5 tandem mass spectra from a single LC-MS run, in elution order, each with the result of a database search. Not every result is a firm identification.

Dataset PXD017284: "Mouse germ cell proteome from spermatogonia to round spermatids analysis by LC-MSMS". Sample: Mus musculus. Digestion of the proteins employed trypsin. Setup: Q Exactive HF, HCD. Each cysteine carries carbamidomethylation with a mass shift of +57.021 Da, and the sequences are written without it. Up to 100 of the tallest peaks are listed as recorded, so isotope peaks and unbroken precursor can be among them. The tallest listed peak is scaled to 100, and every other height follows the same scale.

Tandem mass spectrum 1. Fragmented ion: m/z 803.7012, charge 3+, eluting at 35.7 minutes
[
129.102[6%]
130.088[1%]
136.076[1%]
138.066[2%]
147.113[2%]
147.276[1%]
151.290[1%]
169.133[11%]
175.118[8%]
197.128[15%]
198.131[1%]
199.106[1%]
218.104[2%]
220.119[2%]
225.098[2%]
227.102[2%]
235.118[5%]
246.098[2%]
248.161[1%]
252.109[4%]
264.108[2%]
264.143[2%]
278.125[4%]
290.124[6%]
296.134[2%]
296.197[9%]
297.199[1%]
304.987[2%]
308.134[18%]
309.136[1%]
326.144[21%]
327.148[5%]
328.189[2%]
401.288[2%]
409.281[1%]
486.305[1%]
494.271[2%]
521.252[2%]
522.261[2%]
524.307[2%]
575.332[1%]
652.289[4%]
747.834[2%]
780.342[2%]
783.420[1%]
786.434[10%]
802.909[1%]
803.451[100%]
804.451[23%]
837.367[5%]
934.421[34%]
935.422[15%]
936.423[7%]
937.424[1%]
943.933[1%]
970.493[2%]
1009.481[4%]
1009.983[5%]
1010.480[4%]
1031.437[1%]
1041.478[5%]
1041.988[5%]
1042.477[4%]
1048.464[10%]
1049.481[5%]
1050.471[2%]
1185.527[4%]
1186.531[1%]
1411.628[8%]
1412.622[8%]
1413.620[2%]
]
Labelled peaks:
y1 +R	175.118
y5	521.252
y6 +M	652.289
y7 +Q	780.342
y8 +G	837.367
y9 +P	934.421
y10 +N	1048.464
y11 +H	1185.527
y13 +PE	1411.628
y19 2+	1041.478
b3 +TSH	326.144
b17 2+	943.933
y10-NH3	1031.437
y19-CH4SO 2+	1009.481
b3-H2O	308.134
int(PV-CO)	169.133
int(PV)	197.128
int(PE-CO)	199.106
int(SH)	225.098
int(PE)	227.102
int(HP)	235.118
int(HN)	252.109
int(PVV)	296.197
int(VID)	328.189
int(PVVI)	409.281
int(PVVID)	524.307
int(PV) isotope	198.131
int(PVV) isotope	297.199
b3-H2O isotope	309.136
b3 isotope	327.148
y5 isotope	522.261
y9 isotope	935.422
y9 2nd isotope	936.423
y9 3rd isotope	937.424
y19-CH4SO 2+ isotope	1009.983
y19-CH4SO 2+ 2nd isotope	1010.480
y19 2+ isotope	1041.988
y11 isotope	1186.531
y13 isotope	1412.622
y13 2nd isotope	1413.620
Proposed peptide: TSHPVVIDM(+15.99)PEHNPGQMGGTMR as its M+2 isotope
Probability: 0.90
Bond coverage: 10 of 21
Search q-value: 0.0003
Stretches of unproven order: T1-H3, P4-M9, P10-E11, G18-M21

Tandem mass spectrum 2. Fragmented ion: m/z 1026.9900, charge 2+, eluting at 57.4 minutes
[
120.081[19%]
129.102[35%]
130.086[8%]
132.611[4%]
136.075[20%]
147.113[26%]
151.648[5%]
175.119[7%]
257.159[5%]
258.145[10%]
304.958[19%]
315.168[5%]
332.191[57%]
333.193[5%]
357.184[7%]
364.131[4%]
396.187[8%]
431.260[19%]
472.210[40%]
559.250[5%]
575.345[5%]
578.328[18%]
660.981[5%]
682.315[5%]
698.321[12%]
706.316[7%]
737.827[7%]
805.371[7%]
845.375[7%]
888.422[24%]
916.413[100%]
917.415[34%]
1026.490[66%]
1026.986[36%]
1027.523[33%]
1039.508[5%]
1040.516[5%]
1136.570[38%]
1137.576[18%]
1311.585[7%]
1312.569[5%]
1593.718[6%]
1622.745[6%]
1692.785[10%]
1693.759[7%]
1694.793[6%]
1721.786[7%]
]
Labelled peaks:
y1 +K	147.113
y3 +GQ	332.191
y4 +V	431.260
y5 +F	578.328
y9	1039.508
y10 +P	1136.570
b3 +AER	357.184
b4 +D	472.210
b7 +PEF	845.375
b8 +A	916.413
b12	1311.585
b13 2+ +Y	737.827
y1-H2O	129.102
y1-NH3	130.086
y2-H2O	257.159
y2-NH3	258.145
y3-NH3	315.168
a8	888.422
precursor 2+	1026.490
int(PPSN)	396.187
int(PPSNY)	559.250
int(PPSNYF)	706.316
imm F	120.081
imm Y	136.075
y3 isotope	333.193
b8 isotope	917.415
precursor 2+ isotope	1026.986
y9 isotope	1040.516
y10 isotope	1137.576
Proposed peptide: AERDPEFAPPSNYFVGQK as its M+1 isotope
Probability: 0.99
Bond coverage: 10 of 17
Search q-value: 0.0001
Stretches of unproven order: A1-R3, P5-F7, P10-N12, G16-Q17

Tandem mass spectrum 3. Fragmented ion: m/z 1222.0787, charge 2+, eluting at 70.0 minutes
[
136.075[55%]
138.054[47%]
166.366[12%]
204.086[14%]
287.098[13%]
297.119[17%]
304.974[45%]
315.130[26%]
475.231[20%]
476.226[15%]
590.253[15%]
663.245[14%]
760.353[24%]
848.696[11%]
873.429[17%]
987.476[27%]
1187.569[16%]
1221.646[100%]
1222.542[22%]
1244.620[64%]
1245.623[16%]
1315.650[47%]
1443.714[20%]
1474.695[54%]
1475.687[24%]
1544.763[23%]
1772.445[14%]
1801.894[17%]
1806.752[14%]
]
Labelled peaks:
y4	475.231
y5 +D	590.253
y7 +GL	760.353
y8 +L	873.429
y9 +N	987.476
y12 +GTV	1244.620
y13 +A	1315.650
y14 +Q	1443.714
y15 +T	1544.763
y18 +GSL	1801.894
b3 +EAN	315.130
b3-H2O	297.119
imm Y	136.075
y12 isotope	1245.623
Proposed peptide: EANYYGSLTQAGTVNLGLDENGR as its M+1 isotope
Probability: 0.99
Bond coverage: 11 of 22
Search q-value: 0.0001
Stretches of unproven order: E1-N3, G6-L8, G12-V14, G17-L18, E20-R23

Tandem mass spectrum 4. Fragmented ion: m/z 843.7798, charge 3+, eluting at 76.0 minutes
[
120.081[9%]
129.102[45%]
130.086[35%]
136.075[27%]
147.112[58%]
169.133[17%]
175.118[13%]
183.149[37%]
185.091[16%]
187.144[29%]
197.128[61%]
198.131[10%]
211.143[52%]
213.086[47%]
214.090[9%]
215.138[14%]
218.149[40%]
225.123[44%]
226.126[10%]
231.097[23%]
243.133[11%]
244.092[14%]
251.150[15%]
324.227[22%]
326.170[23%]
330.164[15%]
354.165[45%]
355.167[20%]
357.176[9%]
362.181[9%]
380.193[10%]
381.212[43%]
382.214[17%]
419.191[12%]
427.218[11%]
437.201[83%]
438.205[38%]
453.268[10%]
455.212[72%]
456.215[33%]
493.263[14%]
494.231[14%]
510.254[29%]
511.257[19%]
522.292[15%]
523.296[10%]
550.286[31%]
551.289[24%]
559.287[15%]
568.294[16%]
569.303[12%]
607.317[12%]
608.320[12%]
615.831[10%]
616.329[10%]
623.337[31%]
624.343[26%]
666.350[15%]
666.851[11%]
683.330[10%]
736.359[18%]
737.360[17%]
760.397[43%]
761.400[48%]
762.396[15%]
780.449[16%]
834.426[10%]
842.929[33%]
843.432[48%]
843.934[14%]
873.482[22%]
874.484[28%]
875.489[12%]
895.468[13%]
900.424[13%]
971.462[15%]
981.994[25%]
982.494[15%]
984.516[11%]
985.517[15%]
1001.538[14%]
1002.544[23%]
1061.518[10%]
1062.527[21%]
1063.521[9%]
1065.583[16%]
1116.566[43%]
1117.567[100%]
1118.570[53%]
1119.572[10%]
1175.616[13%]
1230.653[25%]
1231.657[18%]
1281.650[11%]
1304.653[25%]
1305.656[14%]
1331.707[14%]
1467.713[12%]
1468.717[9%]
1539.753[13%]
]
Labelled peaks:
y1 +R	175.118
y6	780.449
y7 +D	895.468
y9 +GI	1065.583
y11 +SE	1281.650
y17 2+	981.994
b2 +LP	211.143
b3 +I	324.227
b11-NH3	1230.653
a2	183.149
y17 2+ isotope	982.494
b11-NH3 isotope	1231.657
Proposed peptide: LPIIEPVINEESEGIDHNIQIR as its M+1 isotope
Probability: 0.90
Bond coverage: 8 of 21
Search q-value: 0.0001
Stretches of unproven order: L1-P2, I4-E5, P6-E11, S12-E13, G14-I15, H17-I21

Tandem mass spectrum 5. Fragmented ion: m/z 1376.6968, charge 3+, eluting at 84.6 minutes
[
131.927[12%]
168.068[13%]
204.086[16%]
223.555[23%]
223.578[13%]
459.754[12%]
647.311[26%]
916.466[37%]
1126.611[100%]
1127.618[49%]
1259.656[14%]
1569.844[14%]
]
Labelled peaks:
y6	647.311
y11	1126.611
y15	1569.844
b11	1259.656
y11 isotope	1127.618
Proposed peptide: IKEEPVSDITFPVSEELEADLASGDQSLPIGVLGAQSER as its M+2 isotope
Probability: 0.60